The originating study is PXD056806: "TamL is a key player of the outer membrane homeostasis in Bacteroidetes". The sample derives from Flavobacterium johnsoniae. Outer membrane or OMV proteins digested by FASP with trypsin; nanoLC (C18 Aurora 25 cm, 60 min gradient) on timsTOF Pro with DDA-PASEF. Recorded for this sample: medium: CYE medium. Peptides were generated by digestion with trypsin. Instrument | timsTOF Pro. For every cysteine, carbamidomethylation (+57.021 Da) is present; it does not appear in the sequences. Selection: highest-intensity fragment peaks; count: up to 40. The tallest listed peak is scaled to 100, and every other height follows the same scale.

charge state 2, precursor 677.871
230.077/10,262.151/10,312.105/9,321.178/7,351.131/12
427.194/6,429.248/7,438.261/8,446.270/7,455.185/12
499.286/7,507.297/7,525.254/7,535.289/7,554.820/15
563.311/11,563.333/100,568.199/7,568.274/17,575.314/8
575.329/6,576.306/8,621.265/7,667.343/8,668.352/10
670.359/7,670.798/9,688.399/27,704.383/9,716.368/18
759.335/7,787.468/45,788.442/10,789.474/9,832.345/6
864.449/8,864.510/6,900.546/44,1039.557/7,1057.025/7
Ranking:
- DNPQIVLEIASR (99%)
PTMs: none; Share of listed intensity explained: 60%; Observed mass: 1353.727 Da; Stretches of unproven order: D1-N2, P3-Q4, I9-A10, S11-R12
Fragment assignments: 230.077 b2 | 262.151 y2 | 427.194 a4 | 429.248 y4-NH3 | 446.270 y4 | 455.185 b4 | 554.820 y10-NH3++ | 563.333 y10++ | 568.274 b5 | 575.314 y5 | 667.343 b6 | 688.399 y6 | 787.468 y7 | 900.546 y8